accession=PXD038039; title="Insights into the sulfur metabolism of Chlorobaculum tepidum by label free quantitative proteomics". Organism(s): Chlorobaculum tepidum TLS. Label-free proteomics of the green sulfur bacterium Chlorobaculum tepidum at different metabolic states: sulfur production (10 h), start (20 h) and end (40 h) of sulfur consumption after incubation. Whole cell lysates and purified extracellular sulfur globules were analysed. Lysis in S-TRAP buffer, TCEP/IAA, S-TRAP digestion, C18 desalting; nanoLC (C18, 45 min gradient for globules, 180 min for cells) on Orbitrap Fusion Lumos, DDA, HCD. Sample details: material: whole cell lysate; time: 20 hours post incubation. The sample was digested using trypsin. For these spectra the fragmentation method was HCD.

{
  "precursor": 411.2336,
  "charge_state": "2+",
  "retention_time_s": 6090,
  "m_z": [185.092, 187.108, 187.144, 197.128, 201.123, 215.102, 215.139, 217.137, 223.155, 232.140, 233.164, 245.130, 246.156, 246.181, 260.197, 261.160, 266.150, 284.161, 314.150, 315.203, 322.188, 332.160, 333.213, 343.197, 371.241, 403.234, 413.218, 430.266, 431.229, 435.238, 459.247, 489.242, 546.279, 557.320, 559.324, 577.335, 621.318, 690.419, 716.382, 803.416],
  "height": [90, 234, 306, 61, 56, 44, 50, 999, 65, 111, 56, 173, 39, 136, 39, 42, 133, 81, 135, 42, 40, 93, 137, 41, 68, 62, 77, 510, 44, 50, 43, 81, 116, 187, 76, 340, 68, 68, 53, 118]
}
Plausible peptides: {"MIFPSVK": 0.99}
Chemical formula: C39H64N8O9S | Monoisotopic mass: 820.4517 Da | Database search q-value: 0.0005 | Source protein: Tyrosine--tRNA ligase (tyrS, Q8KEW9) | Order not shown by the fragments: V6-K7
Matched peaks: 217.137 (a2), 430.266 (y4), 577.335 (y5), 187.108 (int SV), 245.130 (b2), 333.213 (y3), 246.181 (y2), 314.150 (int FPS-H2O), 266.150 (int PSV-H2O), 332.160 (int FPS), 185.092 (int PS), 284.161 (int PSV), 559.324 (y5-H2O), 690.419 (y6), 233.164 (int IF-CO), 431.229 (int FPSV), 315.203 (y3-H2O), 261.160 (int IF)
Likely co-fragmented peptide: TLDVSGISFHR/3 at m/z 411.22, with 215.139 (b2), 459.247 (y3), 546.279 (y4), 716.382 (y6), 803.416 (y7)